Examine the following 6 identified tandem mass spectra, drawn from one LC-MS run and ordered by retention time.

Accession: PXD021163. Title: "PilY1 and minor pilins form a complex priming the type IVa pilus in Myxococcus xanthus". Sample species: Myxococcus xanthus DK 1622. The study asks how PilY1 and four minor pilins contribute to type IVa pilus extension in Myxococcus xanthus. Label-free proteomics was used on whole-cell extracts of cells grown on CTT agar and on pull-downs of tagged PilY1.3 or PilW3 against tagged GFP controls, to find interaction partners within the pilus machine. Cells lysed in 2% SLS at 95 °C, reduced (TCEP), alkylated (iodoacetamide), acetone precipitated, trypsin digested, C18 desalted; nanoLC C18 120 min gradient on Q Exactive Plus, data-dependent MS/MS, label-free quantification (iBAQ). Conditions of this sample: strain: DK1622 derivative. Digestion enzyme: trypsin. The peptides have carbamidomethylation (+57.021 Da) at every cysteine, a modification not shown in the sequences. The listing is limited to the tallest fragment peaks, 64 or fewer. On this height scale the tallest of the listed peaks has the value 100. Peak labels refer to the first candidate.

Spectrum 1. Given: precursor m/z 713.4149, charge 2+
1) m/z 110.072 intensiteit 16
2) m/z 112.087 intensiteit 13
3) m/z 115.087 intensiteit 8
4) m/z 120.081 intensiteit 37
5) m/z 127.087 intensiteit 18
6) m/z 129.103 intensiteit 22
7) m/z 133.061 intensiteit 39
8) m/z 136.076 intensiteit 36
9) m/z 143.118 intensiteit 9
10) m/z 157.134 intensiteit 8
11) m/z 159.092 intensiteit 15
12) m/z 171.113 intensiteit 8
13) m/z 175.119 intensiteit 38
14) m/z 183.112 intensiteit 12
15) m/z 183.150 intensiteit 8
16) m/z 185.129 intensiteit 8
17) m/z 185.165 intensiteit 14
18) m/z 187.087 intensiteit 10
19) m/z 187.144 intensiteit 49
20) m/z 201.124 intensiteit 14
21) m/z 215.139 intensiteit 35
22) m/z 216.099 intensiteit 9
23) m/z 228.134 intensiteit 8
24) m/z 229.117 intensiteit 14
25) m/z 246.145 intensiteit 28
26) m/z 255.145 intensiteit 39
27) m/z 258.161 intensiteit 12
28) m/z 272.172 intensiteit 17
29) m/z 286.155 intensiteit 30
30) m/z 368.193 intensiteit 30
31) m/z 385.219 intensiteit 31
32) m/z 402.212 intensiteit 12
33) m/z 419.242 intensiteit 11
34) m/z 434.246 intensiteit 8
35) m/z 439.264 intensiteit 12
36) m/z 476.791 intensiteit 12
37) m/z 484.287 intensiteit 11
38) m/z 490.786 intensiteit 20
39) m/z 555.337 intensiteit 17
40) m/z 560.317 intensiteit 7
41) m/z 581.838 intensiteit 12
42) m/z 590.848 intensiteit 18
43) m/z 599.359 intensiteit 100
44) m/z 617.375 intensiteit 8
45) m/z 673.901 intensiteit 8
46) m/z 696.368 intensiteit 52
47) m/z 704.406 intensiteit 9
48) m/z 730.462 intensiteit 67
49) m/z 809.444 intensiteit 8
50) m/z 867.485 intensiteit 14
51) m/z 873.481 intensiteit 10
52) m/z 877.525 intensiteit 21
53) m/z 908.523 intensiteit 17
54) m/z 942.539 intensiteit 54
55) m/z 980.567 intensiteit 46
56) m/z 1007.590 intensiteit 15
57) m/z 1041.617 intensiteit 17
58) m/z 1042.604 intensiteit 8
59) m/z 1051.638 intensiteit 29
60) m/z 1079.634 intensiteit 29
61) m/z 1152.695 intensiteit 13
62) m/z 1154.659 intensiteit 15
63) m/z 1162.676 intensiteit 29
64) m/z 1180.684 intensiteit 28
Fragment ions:
175.119	y1 +R
272.172	y2 +P
419.242	y3 +F
617.375	y5 +VV
730.462	y6 +L
942.539	y8 +PD
1041.617	y9 +V
599.359	y10++ +R
229.117	b2 +LD
385.219	b3 +R
484.287	b4 +V
696.368	b6 +PD
809.444	b7 +L
908.523	b8 +V
1007.590	b9 +V
1154.659	b10 +F
255.145	y2-NH3
402.212	y3-NH3
1180.684	y10-NH3
590.848	y10-NH3++
368.193	b3-NH3
201.124	a2
704.406	prec-H2O++
112.087	imm(R-NH3)
120.081	imm(F)
Top hit: LDRVPDLVVFPR (99%)
Explained intensity: 49%
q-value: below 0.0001
Protein's organism: Myxococcus xanthus
Order taken from the database: L1-D2, P5-D6

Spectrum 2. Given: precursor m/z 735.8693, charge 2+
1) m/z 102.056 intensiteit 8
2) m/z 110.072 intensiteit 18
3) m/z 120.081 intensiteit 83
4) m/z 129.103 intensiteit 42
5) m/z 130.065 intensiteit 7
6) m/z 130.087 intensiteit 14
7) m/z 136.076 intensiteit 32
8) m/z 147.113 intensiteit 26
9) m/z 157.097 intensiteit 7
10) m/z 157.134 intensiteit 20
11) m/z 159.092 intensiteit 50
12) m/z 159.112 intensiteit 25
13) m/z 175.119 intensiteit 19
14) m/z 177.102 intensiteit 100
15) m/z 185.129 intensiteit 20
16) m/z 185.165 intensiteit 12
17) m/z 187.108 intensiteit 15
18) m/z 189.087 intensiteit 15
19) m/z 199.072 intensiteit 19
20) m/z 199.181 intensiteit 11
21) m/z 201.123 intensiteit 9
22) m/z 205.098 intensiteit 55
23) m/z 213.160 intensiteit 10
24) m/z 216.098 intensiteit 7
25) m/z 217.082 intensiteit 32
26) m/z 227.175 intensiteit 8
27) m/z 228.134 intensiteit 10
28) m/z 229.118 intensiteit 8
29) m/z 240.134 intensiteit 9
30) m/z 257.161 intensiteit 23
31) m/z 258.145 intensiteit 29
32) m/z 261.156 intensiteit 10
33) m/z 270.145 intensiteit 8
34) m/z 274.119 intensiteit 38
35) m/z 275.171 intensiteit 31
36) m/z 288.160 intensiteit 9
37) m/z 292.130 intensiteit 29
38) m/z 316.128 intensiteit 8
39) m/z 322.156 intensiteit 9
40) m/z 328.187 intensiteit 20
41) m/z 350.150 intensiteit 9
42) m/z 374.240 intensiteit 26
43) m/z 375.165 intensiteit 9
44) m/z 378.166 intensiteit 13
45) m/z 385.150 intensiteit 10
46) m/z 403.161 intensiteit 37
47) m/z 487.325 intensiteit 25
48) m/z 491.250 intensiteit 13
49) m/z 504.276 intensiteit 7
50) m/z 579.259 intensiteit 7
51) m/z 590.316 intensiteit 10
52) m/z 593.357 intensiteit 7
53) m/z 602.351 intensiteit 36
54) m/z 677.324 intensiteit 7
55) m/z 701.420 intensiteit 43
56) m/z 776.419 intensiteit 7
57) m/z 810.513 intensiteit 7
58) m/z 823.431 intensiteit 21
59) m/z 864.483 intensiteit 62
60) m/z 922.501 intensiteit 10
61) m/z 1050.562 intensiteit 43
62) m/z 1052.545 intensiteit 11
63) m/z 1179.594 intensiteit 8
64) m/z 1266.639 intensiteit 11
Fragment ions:
147.113	y1 +K
275.171	y2 +Q
374.240	y3 +V
487.325	y4 +L
602.351	y5 +D
701.420	y6 +V
864.483	y7 +Y
1050.562	y8 +W
1266.639	y10 +SE
205.098	b2 +GF
292.130	b3 +S
129.103	y1-H2O
130.087	y1-NH3
257.161	y2-H2O
258.145	y2-NH3
274.119	b3-H2O
403.161	b4-H2O
177.102	a2
185.165	internal LV-CO
189.087	internal SE-CO
199.072	internal SE-H2O
201.123	internal DL-CO
213.160	internal LV
217.082	internal SE
228.134	internal VQ
229.118	internal DL
316.128	internal EW
322.156	internal WY-CO
328.187	internal VDL
350.150	internal WY
378.166	internal YVD
491.250	internal YVDL
102.056	imm(E)
120.081	imm(F)
136.076	imm(Y)
159.092	imm(W)
Top hit: GFSEWYVDLVQK (99%)
Explained intensity: 77%
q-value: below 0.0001
Protein's organism: Myxococcus xanthus
Order taken from the database: G1-F2

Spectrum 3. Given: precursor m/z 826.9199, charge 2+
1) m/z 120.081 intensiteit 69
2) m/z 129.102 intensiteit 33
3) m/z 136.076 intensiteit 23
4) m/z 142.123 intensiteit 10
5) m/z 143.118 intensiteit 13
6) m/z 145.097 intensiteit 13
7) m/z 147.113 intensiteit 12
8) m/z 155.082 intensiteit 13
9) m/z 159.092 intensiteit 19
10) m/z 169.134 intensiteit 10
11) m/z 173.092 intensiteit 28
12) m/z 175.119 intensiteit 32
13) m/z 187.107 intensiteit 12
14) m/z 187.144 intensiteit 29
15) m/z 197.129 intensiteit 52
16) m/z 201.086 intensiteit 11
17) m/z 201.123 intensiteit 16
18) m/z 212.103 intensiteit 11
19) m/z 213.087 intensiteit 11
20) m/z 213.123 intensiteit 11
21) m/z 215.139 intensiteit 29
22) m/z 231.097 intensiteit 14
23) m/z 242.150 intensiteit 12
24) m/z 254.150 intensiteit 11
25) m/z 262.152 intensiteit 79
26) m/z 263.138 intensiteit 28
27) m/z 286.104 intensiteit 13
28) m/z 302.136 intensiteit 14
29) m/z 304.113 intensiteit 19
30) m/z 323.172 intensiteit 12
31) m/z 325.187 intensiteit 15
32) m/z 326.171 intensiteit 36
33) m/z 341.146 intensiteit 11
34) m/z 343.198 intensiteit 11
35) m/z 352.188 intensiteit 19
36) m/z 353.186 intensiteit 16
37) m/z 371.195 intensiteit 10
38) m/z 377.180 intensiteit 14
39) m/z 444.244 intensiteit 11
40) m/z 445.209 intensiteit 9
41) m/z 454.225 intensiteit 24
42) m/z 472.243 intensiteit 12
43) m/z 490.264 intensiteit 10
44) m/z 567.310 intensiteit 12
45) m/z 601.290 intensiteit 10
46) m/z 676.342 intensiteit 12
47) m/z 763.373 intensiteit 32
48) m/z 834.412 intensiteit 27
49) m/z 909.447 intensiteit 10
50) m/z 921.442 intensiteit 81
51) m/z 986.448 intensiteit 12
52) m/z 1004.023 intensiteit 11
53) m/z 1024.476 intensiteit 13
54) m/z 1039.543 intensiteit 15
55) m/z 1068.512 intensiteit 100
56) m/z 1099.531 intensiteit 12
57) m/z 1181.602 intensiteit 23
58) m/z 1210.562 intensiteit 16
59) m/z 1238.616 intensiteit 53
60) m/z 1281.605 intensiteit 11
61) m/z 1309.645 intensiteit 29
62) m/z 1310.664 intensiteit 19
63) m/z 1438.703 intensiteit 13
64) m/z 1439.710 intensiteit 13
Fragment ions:
175.119	y1 +R
262.152	y2 +S
377.180	y3 +D
490.264	y4 +L
676.342	y5 +W
763.373	y6 +S
834.412	y7 +A
921.442	y8 +S
1068.512	y9 +F
1181.602	y10 +L
1238.616	y11 +G
1309.645	y12 +A
1438.703	y13 +E
215.139	b2 +LT
472.243	b5 +EAG
197.129	b2-H2O
326.171	b3-H2O
454.225	b5-H2O
567.310	b6-H2O
187.144	a2
201.086	internal EA
213.087	internal TE-H2O
231.097	internal TE
242.150	internal AGL
302.136	internal TEA
371.195	internal EAGL
120.081	imm(F)
159.092	imm(W)
1439.710	y13 M+1
Top hit: LTEAGLFSASWLDSR (99%)
Explained intensity: 63%
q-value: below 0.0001
Protein's organism: Myxococcus xanthus
Order taken from the database: L1-T2
Likely also present: TAVTAWDWGAYLGDK (2+, m/z 827.40): y1 147.113, b2 173.092, b5 444.244, y8 909.447, y9 1024.476, y10 1210.562

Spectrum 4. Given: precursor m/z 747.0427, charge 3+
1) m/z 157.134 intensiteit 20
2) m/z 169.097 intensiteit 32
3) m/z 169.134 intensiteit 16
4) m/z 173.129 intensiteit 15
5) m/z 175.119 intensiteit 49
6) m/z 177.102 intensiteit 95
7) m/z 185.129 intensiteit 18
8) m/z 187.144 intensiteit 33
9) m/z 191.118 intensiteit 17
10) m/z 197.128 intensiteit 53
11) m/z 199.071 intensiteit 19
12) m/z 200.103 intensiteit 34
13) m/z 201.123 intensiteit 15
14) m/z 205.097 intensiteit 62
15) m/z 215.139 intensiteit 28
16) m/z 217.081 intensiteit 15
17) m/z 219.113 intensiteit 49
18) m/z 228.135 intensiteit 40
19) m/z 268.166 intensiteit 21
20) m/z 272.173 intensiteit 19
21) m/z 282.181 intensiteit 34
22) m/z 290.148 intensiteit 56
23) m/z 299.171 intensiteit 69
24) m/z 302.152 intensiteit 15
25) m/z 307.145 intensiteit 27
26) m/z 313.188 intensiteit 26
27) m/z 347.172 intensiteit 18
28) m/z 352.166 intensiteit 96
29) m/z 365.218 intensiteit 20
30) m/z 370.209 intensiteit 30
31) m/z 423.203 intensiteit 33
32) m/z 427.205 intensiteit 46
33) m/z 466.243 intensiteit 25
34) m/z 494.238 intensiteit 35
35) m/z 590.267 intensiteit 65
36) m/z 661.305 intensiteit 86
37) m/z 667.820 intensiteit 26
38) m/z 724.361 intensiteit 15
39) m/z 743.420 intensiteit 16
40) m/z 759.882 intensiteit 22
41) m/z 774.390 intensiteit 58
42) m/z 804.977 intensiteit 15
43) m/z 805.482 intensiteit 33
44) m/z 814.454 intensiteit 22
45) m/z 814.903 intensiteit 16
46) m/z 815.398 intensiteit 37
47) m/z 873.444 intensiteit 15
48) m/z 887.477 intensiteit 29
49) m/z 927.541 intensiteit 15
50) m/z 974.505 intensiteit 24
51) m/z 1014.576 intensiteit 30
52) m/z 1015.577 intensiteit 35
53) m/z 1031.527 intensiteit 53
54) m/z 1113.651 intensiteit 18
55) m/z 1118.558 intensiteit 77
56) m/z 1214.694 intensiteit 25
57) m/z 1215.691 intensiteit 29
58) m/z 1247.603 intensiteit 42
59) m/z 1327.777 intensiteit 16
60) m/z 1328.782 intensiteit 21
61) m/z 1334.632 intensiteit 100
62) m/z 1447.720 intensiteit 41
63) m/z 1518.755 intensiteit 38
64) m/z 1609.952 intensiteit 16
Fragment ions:
175.119	y1 +R
290.148	y2 +D
427.205	y3 +H
590.267	y4 +Y
661.305	y5 +A
774.390	y6 +L
887.477	y7 +L
974.505	y8 +S
1031.527	y9 +G
1118.558	y10 +S
1247.603	y11 +E
1334.632	y12 +S
667.820	y12++
1447.720	y13 +L
724.361	y13++
1518.755	y14 +A
759.882	y14++
873.444	y16++ +VQ
205.097	b2 +GF
352.166	b3 +F
423.203	b4 +A
494.238	b5 +A
814.903	y15-H2O++
815.398	y15-NH3++
177.102	a2
466.243	a5
157.134	internal AL-CO
173.129	internal LS-CO
185.129	internal AL
191.118	internal FA-CO
199.071	internal SE-H2O
200.103	internal QA
201.123	internal LS
217.081	internal SE
219.113	internal FA
228.135	internal VQ
299.171	internal AVQ
313.188	internal QAL
370.209	internal AAVQ
Top hit: GFFAAVQALSESGSLLAYHDR (99%)
Explained intensity: 73%
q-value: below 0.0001
Protein's organism: Myxococcus xanthus
Order taken from the database: G1-F2, V6-Q7
Likely also present: LTANTQPAILTVSLAAHAVFAK (3+, m/z 746.43): b2 215.139, y3 365.218, y7 743.420, y8 814.454, y9 927.541, y10 1014.576, y12 1214.694, y13 1327.777

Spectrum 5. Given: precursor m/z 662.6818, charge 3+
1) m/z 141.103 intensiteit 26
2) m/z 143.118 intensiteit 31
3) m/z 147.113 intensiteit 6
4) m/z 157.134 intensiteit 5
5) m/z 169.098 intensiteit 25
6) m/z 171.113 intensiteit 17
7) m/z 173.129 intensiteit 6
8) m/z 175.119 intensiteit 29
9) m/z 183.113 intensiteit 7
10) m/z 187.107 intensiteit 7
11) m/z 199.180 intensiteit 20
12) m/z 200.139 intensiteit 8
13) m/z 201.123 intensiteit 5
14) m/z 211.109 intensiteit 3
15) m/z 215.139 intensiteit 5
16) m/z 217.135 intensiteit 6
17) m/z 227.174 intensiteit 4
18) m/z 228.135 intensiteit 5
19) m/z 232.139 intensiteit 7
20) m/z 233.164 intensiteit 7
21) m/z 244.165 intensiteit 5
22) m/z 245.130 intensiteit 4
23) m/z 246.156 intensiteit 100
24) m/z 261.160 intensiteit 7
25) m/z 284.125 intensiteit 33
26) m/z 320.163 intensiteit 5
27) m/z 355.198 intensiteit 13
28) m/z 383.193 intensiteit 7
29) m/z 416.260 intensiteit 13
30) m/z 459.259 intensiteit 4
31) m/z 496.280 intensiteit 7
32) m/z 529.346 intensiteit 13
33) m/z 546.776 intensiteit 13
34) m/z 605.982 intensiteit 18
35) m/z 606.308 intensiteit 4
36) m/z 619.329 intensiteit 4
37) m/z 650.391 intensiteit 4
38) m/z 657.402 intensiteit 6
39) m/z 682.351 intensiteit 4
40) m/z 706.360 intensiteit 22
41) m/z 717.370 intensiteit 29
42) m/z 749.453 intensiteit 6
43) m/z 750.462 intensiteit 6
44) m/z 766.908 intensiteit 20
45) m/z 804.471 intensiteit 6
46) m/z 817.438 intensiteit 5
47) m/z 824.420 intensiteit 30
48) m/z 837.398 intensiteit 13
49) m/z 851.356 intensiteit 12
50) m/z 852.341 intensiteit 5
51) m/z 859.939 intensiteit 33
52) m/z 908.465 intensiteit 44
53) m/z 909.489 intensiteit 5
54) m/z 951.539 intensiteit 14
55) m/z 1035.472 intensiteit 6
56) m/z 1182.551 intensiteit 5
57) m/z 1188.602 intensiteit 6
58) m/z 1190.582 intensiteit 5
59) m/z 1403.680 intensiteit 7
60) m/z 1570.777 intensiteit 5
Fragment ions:
175.119	y1 +R
246.156	y2 +A
546.776	y9++
717.370	y12++ +LID
766.908	y13++ +V
824.420	y14++ +D
859.939	y15++ +A
908.465	y16++ +P
605.982	y16+++
171.113	b2 +AV
143.118	a2
141.103	internal PA-CO
169.098	internal PA
199.180	internal LI-CO
227.174	internal LI
284.125	internal PAD
383.193	internal VPAD
496.280	internal PADVL
Top hit: AVPADVLIDAFRDELDAR (90%)
Explained intensity: 63%
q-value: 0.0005
Protein's organism: Myxococcus xanthus
Order taken from the database: A1-V2, L7-D9, A10-D16

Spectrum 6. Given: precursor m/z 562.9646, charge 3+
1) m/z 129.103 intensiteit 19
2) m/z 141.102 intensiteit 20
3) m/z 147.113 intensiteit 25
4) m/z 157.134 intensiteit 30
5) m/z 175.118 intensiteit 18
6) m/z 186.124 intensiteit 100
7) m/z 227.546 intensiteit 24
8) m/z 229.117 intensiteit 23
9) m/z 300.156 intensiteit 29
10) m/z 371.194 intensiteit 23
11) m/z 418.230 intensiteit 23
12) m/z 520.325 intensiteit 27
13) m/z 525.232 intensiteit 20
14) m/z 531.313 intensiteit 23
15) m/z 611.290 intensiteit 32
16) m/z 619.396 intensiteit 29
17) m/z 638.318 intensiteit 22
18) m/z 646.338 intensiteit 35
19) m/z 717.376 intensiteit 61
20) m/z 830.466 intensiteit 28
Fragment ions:
147.113	y1 +K
418.230	y4 +AAE
531.313	y5 +I
646.338	y6 +D
717.376	y7 +A
830.466	y8 +I
129.103	y1-H2O
525.232	b6-NH3
638.318	b7-NH3
186.124	a2
229.117	internal DI
300.156	internal IAD
371.194	internal AIAD
Top hit: NVGAEALMAIADIAAEK (90%)
Explained intensity: 71%
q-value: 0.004
Protein's organism: Myxococcus xanthus
Order taken from the database: N1-A9, A14-E16